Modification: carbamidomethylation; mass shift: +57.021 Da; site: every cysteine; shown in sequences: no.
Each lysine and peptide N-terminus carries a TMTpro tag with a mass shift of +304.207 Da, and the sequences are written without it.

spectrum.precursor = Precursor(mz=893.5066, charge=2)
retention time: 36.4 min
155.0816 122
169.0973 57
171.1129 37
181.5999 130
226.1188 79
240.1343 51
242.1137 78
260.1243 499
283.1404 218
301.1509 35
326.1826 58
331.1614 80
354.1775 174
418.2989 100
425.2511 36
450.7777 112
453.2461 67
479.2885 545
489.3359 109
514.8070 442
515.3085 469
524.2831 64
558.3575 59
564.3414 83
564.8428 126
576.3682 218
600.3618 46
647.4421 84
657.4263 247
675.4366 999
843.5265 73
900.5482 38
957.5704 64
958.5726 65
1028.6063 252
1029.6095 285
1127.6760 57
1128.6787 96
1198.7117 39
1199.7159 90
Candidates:
#1 LASVPAGGAVAVSAAPGS: 99%
Calculated monoisotopic mass: 1784.9957 Da
Matched intensity: 64%
Precursor neutral mass: 1784.999 Da
Specificity: one end was not made by the enzyme
Fragment ions:
ion	m/z
internal PG	155.0816
internal PA	169.0973
internal AV	171.1129
internal PAG	226.1188
internal AAP	240.1343
y(3)-H2O	242.1137
y(3)	260.1243
internal PAGG	283.1404
y(4)	331.1614
internal PAGGA	354.1775
b(1)	418.2989
internal PAGGAV	453.2461
b(2)	489.3359
b(3)-H2O	558.3575
b(3)	576.3682
a(4)	647.4421
b(4)-H2O	657.4263
b(4)	675.4366
b(6)	843.5265
b(7)	900.5482
b(8)	957.5704
b(8) isotope	958.5726
b(9)	1028.6063
b(9) isotope	1029.6095
b(10)	1127.6760
b(11)	1198.7117

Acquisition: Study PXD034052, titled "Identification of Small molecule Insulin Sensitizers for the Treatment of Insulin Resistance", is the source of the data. The biological material was derived from Mus musculus. Conditions of this sample: multiplex: pooled TMTpro-16plex channels of mixed experimental conditions. The proteins were cleaved with trypsin. Spectra from Orbitrap Eclipse, fragmentation method HCD.